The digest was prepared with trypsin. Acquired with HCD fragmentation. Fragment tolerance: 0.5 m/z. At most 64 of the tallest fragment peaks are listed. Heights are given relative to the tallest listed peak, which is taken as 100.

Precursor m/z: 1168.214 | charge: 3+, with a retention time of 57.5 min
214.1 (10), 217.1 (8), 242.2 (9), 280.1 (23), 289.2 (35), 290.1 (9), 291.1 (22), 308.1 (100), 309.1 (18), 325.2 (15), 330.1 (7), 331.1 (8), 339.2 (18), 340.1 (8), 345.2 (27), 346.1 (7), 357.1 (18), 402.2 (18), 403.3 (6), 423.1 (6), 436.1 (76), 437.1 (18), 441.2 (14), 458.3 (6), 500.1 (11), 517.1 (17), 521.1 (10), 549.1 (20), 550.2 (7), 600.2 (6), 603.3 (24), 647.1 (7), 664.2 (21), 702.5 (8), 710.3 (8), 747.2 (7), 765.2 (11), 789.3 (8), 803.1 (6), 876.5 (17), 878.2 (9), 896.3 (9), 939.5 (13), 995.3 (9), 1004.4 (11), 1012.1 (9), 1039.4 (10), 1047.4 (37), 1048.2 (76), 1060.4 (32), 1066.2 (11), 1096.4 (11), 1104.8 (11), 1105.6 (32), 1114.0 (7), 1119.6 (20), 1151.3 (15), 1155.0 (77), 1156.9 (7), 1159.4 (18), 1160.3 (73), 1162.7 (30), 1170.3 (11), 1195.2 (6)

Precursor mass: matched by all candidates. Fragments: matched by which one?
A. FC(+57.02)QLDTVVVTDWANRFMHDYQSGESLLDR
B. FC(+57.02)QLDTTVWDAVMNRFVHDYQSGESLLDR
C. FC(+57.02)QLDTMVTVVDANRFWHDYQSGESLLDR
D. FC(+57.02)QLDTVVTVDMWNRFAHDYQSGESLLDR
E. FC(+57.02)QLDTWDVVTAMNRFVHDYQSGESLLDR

C

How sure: firm
Assigned peaks:
  280.1 a2
  290.1 y2
  308.1 b2
  436.1 b3
  437.1 b3 isotope
  549.1 b4
  550.2 b4 isotope
  603.3 y5
  647.1 b5-NH3
  664.2 b5
  710.3 y12++
  747.2 b6-H2O
  765.2 b6
  876.5 y8
  896.3 b7
  995.3 b8
  1004.4 y9
  1012.1 y16++
  1047.4 y17++
  1096.4 b9
  1155.0 y19++
  1195.2 y20-H2O++